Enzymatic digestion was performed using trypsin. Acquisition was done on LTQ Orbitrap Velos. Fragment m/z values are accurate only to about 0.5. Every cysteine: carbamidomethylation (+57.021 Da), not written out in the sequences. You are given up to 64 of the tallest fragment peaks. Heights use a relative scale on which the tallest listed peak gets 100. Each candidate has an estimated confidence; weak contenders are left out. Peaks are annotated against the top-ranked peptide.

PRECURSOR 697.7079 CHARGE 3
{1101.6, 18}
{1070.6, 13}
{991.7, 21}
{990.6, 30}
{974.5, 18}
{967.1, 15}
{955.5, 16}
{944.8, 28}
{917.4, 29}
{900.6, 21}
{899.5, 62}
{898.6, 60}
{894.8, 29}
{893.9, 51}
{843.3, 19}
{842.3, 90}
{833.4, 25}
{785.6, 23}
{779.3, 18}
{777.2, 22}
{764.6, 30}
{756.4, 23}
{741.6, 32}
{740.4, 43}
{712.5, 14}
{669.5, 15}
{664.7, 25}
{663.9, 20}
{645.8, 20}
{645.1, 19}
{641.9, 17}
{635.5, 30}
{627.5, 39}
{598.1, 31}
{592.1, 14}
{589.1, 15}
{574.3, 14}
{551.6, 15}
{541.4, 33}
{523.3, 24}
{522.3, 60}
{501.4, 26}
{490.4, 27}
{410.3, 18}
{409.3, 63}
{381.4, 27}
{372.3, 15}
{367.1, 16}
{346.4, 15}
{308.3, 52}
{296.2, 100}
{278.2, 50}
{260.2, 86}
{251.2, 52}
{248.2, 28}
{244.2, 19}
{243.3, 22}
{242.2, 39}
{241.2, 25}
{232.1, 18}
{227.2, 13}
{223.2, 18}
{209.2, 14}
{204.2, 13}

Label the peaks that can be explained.
b3 at 296.2 | y14 2+ at 842.3 | y2 at 260.2 | b4 at 409.3 | b5 at 522.3 | y15 2+ at 898.6 | b3-H2O at 278.2 | y6 at 740.4 | y2-H2O at 242.2 | y5 at 627.5 | b7 at 764.6 | b6 at 635.5 | y4 at 490.4 | y11 2+ at 664.7 | b5 iso1 at 523.3 | y13 2+ at 785.6 | b4 iso1 at 410.3 | y8 at 955.5 | y3-NH3 at 372.3 | y16 2+ at 967.1

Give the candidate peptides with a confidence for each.
SAHLLIEEENSKLHTELK
Estimated confidence: 0.99
Other contenders: none found

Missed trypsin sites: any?
n = 1; after K12.

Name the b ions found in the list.
b3, b4, b5, b6 and b7.